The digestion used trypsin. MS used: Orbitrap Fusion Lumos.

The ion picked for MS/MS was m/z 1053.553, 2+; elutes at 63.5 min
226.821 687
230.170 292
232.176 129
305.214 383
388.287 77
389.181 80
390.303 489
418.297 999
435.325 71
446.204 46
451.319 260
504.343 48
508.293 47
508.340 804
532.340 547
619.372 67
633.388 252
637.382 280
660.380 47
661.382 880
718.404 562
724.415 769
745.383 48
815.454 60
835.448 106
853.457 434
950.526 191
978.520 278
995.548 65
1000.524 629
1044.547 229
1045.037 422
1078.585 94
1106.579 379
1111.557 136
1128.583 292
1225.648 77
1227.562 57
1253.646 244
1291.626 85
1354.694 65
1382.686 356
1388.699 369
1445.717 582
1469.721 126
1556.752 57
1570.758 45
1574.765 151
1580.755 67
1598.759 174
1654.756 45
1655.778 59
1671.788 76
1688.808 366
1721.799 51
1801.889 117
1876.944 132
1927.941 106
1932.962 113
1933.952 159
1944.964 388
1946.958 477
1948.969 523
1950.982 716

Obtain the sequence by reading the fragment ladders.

From precursor m/z 1053.553 and charge 2+, the neutral mass comes to 2105.091 Da.

Starting from water plus a proton (19.018), the y series reads from the C-terminus:
y1 451.319: +432.301 = K(+304.21)
y2 508.340: +57.021 = G
y3 637.382: +129.042 = E
y4 724.415: +87.033 = S
y5 853.457: +129.042 = E
y6 1000.524: +147.067 = F
y7 1128.583: +128.059 = Q
y9 1388.699: +260.116 = perhaps L/I + M(+15.99), or P + Y (order unknown)
y10 1445.717: +57.018 = G
y11 1574.765: +129.048 = E
y12 1688.808: +114.043 = N
Taking the last y ion from MH+ leaves 417.29 = L/I with the terminal +304.21

From the N-terminus, the b series, with one proton (1.007) as its origin:
b1 418.297: +417.290 = L/I with the terminal +304.21
b2 532.340: +114.043 = N
b3 661.382: +129.042 = E
b4 718.404: +57.022 = G
b5 815.454: +97.050 = P
b6 978.520: +163.066 = Y
b7 1106.579: +128.059 = Q
b8 1253.646: +147.067 = F
b9 1382.686: +129.040 = E
b10 1469.721: +87.035 = S
b11 1598.759: +129.038 = E
b12 1655.778: +57.019 = G
The last b ion falls 432.31 short of MH+ minus water, which corresponds to K(+304.21)

The matched sequence, (tmtpro)-INEGPYQFESEGK(tmtpro), has a theoretical mass of 2105.093 Da. The mass differences alone cannot distinguish L from I.

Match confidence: high
Ions assigned:
  305.214 tag ion
  389.181 internal-PYQ
  390.303 a(1)
  418.297 b(1)
  446.204 internal-GPYQ
  451.319 y(1)
  504.343 a(2)
  508.340 y(2)
  532.340 b(2)
  619.372 y(3)-H2O
  633.388 a(3)
  637.382 y(3)
  661.382 b(3)
  718.404 b(4)
  724.415 y(4)
  815.454 b(5)
  835.448 y(5)-H2O
  853.457 y(5)
  950.526 a(6)
  978.520 b(6)
  1000.524 y(6)
  1044.547 precursor-H2O 2+
  1045.037 precursor-NH3 2+
  1078.585 a(7)
  1106.579 b(7)
  1111.557 y(7)-NH3
  1128.583 y(7)
  1225.648 a(8)
  1253.646 b(8)
  1354.694 a(9)
  1382.686 b(9)
  1388.699 y(9)
  1445.717 y(10)
  1469.721 b(10)
  1556.752 y(11)-H2O
  1570.758 a(11)
  1574.765 y(11)
  1580.755 b(11)-H2O
  1598.759 b(11)
  1655.778 b(12)
  1671.788 y(12)-NH3
  1688.808 y(12)